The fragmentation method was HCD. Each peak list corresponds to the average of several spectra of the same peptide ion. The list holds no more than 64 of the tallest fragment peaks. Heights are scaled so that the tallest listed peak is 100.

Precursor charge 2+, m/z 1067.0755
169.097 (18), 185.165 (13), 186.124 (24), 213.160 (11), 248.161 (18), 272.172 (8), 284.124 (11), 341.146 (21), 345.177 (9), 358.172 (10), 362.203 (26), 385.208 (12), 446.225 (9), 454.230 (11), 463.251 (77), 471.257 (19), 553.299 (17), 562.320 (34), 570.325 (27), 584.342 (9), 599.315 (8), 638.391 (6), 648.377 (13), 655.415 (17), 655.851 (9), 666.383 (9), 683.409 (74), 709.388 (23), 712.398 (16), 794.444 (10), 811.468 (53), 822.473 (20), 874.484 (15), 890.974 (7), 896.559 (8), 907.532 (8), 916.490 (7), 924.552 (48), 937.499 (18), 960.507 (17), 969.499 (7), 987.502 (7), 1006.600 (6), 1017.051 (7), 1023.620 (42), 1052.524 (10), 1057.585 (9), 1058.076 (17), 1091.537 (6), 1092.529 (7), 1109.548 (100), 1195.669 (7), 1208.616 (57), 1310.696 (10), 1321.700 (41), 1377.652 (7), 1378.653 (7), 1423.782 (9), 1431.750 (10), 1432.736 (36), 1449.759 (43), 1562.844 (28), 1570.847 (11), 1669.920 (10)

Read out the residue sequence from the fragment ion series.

The precursor at m/z 1067.0755 with charge 2+ has a neutral mass of 2132.136 Da.

y ladder (C-terminus first), start = water + proton (19.018):
y2 248.161: +229.143 = a mass that would fit K + T
y3 362.203: +114.042 = N
y4 463.251: +101.048 = T
y5 562.320: +99.069 = V
y6 709.388: +147.068 = F
y7 822.473: +113.085 = L/I
y8 937.499: +115.026 = D
y9 1052.524: +115.025 = D
y10 1109.548: +57.024 = G
y11 1208.616: +99.068 = V
y12 1321.700: +113.084 = L/I
y13 1449.759: +128.059 = Q
y14 1562.844: +113.085 = L/I
Mass difference, last y ion to MH+: 570.30 = a gap, left open

The b ions, taken from the N-terminus, build up from a proton (1.007):
b2 213.160: +212.153 = a mass that would fit L/I + V
b4 385.208: +172.048 = a mass that would fit D + G

Between the cleavages of b 385.208 and y 1562.844, by the precursor mass: 186.10 = a mass that would fit W, or S + V

These singly charged ions give only part of the sequence: [212.153 Da][172.048 Da][186.10 Da]LQLVGDDLFVTN[229.143 Da]. I and L are not distinguished.

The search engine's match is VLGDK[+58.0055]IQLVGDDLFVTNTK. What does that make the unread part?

Gap 212.153 -> VL (212.152)
Gap 172.048 -> GD (172.048)
Gap 186.10 -> K[+58.0055] (186.100)
Gap 229.143 -> TK (229.143)
Its calculated mass is 2132.136 Da, and the precursor gives 2132.136.

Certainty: 0.99
What each peak is: 185.165 [a2], 213.160 [b2], 248.161 [y2], 345.177 [y3-NH3], 362.203 [y3], 385.208 [b4], 446.225 [y4-NH3], 463.251 [y4], 553.299 [b5-H2O], 562.320 [y5], 666.383 [b6-H2O], 709.388 [y6], 794.444 [b7-H2O], 822.473 [y7], 907.532 [b8-H2O], 937.499 [y8], 1006.600 [b9-H2O], 1052.524 [y9], 1058.076 [parent-H2O^2], 1091.537 [y10-H2O], 1092.529 [y10-NH3], 1109.548 [y10], 1208.616 [y11], 1321.700 [y12], 1431.750 [y13-H2O], 1432.736 [y13-NH3], 1449.759 [y13], 1562.844 [y14]